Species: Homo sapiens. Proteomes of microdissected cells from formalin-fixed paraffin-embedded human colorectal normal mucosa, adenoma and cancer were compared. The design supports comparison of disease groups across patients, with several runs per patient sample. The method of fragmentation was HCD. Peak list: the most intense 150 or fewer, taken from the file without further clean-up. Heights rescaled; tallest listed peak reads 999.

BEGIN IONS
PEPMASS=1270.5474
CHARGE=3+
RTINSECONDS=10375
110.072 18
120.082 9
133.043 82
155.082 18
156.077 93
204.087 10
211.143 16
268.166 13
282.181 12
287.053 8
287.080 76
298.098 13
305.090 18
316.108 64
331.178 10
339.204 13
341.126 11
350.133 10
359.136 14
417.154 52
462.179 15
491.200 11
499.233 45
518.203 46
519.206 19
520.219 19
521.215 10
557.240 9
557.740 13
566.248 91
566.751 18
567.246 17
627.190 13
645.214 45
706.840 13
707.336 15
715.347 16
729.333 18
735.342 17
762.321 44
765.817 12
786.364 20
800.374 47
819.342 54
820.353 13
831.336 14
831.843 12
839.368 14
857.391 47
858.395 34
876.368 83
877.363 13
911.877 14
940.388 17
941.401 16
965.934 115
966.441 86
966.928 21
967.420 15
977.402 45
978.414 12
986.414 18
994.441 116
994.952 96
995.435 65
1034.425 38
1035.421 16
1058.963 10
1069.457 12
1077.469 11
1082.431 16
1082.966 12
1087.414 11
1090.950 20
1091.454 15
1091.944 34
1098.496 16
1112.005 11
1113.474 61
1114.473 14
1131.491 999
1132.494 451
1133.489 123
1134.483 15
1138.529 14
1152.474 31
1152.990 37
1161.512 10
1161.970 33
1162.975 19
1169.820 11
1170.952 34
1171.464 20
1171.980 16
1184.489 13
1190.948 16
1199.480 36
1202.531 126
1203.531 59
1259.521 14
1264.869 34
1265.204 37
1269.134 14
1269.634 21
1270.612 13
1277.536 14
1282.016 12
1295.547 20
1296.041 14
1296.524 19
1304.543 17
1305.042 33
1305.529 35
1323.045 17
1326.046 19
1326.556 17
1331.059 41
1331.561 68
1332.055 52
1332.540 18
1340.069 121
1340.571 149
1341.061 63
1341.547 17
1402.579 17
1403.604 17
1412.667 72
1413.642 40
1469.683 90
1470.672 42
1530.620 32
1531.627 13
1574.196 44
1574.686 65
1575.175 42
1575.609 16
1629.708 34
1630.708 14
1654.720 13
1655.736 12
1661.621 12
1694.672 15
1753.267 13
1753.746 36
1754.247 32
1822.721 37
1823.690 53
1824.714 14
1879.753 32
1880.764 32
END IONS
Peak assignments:
y(1) 156.077
y(2) 316.108
y(3) 417.154
y(4) 518.203
y(6) 762.321
y(7) 819.342
y(8) 876.368
y(9) 977.402
y(10) 1034.425
y(11) 1131.491
y(11) 2+ 566.248
y(12) 1202.531
y(14) 1412.667
y(14) 2+ 706.840
y(15) 1469.683
y(15) 2+ 735.342
y(16) 1629.708
y(19) 2+ 965.934
y(20) 2+ 994.441
y(21) 2+ 1058.963
y(29) 2+ 1574.196
y(32) 2+ 1753.267
b(3) 305.090
b(12) 1402.579
b(13) 1530.620
b(13) 2+ 765.817
b(15) 1822.721
b(15) 2+ 911.877
b(16) 1879.753
b(16) 2+ 940.388
b(19) 2+ 1090.950
b(20) 2+ 1170.952
b(21) 2+ 1199.480
b(23) 2+ 1304.543
b(24) 2+ 1340.069
y(2)-H2O 298.098
y(11)-H2O 1113.474
y(11)-H2O 2+ 557.240
b(3)-H2O 287.080
b(6)-H2O 645.214
b(19)-NH3 2+ 1082.431
b(20)-H2O 2+ 1161.970
b(21)-NH3 2+ 1190.948
b(23)-H2O 2+ 1295.547
b(24)-H2O 2+ 1331.059
precursor-NH3 3+ 1264.869
internal-GP 155.082
internal-PL 211.143
internal-GPL 268.166
internal-PLA 282.181
internal-GPLA 339.204
internal-C[+57.0215]PT-H2O 341.126
internal-YEG 350.133
internal-C[+57.0215]PT 359.136
internal-PGFC[+57.0215] 462.179
H immonium 110.072
F immonium 120.082
C(cam) immonium 133.043
y(4) isotope 519.206
y(11) 2+ isotope 566.751
y(14) 2+ isotope 707.336
y(7) isotope 820.353
y(19) 2+ isotope 966.441
y(9) isotope 978.414
y(20) 2+ isotope 994.952
y(10) isotope 1035.421
b(19) 2+ isotope 1091.454
y(11)-H2O isotope 1114.473
y(11) isotope 1132.494
y(11) 2nd isotope 1133.489
y(11) 3rd isotope 1134.483
y(12) isotope 1203.531
precursor-NH3 3+ isotope 1265.204
b(23)-H2O 2+ isotope 1296.041
b(23) 2+ isotope 1305.042
b(24)-H2O 2+ isotope 1331.561
b(24)-H2O 2+ 2nd isotope 1332.055
b(24) 2+ isotope 1340.571
b(24) 2+ 2nd isotope 1341.061
b(13) isotope 1531.627
y(29) 2+ isotope 1574.686
y(29) 2+ 2nd isotope 1575.175
y(16) isotope 1630.708
b(16) isotope 1880.764
Peptide: GSC[+57.0215]PTC[+57.0215]PEDRLEQYEGPGFC[+57.0215]GPLAPGTGGPFTTC[+57.0215]H
Est. probability: 0.99
Modified residues: carbamidomethylation on C3, carbamidomethylation on C6, carbamidomethylation on C20 and carbamidomethylation on C34 | Elemental formula: C161H237N45O55S4 | Theoretical neutral mass: 3808.6015 Da | Mass error: +5.0 ppm | Bonds covered: 21 of 34 | Species: Homo sapiens | Measured neutral mass: 3808.620 Da | Residues the ladder does not order: G1-C3, P4-C6, P7-E12, P17-F19, P22-L23, P30-F31